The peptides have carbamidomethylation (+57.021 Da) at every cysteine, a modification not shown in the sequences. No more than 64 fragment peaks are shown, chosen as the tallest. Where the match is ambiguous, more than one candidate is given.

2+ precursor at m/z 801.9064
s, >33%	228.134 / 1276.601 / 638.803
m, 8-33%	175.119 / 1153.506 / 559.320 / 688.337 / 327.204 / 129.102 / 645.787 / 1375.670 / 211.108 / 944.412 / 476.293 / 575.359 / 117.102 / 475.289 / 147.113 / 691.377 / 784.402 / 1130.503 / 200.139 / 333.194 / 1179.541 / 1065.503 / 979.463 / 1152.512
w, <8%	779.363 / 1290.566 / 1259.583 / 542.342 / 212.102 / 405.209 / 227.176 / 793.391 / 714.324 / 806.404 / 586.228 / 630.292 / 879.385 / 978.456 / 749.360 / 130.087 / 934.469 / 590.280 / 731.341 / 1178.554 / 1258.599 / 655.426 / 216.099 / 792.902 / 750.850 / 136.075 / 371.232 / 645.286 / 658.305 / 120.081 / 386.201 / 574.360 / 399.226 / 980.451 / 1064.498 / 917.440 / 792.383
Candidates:
- VQVPNMQDKTEWK, 0.99
Modifications: none
Calculated mass: 1601.7872 Da
Precursor mass error: +6.9 ppm
Matched intensity: 59%
Backbone bonds with an ion: 9 of 12
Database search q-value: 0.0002
Source protein: Splicing factor 3A subunit 1 (SF3A1, Q15459)
Position in protein: 709-721
Precursor neutral mass: 1601.798 Da
Residues the ladder does not order: V1-Q2, K9-E11
Annotated peaks: 228.13: b2 | 1276.60: y10 | 638.80: y10^2 | 688.34: y11^2 | 327.20: b3 | 129.10: y1-18 | 1375.67: y11 | 211.11: b2-17 | 147.11: y1 | 691.38: y5 | 200.14: a2 | 333.19: y2 | 1179.54: y9 | 1065.50: y8 | 1259.58: y10-17 | 212.10: int PN | 793.39: precursor-17^2 | 714.32: int PNMQDK | 806.40: y6 | 586.23: int PNMQD | 630.29: y10-17^2 | 130.09: y1-17 | 934.47: y7 | 590.28: y9^2 | 1258.60: y10-18 | 792.90: precursor-18^2 | 917.44: y7-17

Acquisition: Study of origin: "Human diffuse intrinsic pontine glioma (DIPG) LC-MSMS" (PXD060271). The sample analysed here came from Homo sapiens. Experimental condition: material: cells; extract: anti-Flag immunoprecipitation. The protein sample was treated with trypsin for digestion. Fragmentation was carried out by HCD, with Q Exactive HF as the instrument.